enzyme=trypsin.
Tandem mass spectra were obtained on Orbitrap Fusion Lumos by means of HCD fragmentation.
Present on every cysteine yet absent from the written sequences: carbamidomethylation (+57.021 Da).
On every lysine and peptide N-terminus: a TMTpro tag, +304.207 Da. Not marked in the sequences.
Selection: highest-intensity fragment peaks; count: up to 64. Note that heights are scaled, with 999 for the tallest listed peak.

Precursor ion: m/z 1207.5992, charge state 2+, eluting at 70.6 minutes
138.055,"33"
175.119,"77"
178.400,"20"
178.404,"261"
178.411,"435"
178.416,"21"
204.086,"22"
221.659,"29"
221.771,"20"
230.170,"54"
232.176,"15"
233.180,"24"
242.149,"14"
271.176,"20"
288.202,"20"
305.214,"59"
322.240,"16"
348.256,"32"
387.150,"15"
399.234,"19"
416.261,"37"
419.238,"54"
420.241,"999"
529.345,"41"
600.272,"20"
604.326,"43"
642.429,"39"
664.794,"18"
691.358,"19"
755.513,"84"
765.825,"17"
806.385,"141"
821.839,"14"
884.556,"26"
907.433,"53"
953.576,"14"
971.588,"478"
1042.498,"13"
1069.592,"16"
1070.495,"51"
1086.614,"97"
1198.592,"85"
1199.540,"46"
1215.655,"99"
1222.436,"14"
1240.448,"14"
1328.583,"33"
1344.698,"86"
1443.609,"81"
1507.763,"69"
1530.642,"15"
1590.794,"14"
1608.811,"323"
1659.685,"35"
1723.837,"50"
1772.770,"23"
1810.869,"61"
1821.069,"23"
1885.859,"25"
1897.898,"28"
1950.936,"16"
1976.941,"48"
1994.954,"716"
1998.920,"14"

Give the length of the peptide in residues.
18 residues long.

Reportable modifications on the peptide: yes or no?
No modifications to list.

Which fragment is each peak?
175.119 is y1 +R, 288.202 is y2 +I, 416.261 is y3 +Q, 529.345 is y4 +L, 642.429 is y5 +L, 755.513 is y6 +L, 884.556 is y7 +E, 971.588 is y8 +S, 1086.614 is y9 +D, 1215.655 is y10 +E, 1344.698 is y11 +E, 1507.763 is y12 +Y, 1608.811 is y13 +T, 1723.837 is y14 +D, 1810.869 is y15 +S, 1897.898 is y16 +S, 1994.954 is y17 +P, 420.241 is b1 +D, 604.326 is b3 +PS, 691.358 is b4 +S, 806.385 is b5 +D, 907.433 is b6 +T, 1070.495 is b7 +Y, 1199.540 is b8 +E, 1328.583 is b9 +E, 1443.609 is b10 +D, 1530.642 is b11 +S, 1659.685 is b12 +E, 1772.770 is b13 +L, 1885.859 is b14 +L, 1998.920 is b15 +L, 271.176 is y2-17, 399.234 is y3-17, 953.576 is y8-18, 1069.592 is y9-17, 1590.794 is y13-18, 1976.941 is y17-18, 1042.498 is a7, 1198.592 is precursor-18(2+), 242.149 is int(LQ), 387.150 is int(PSSD), 305.214 is tag ion

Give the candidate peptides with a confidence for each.
DPSSDTYEEDSELLLQIR
Reliability: secure, 99%
Not ruled out: none

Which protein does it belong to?
SUMO-activating enzyme subunit 1 (SAE1, Q9UBE0), residues 256 to 273.

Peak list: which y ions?
y1, y2, y3, y4, y5, y6, y7, y8, y9, y10, y11, y12, y13, y14, y15, y16 and y17.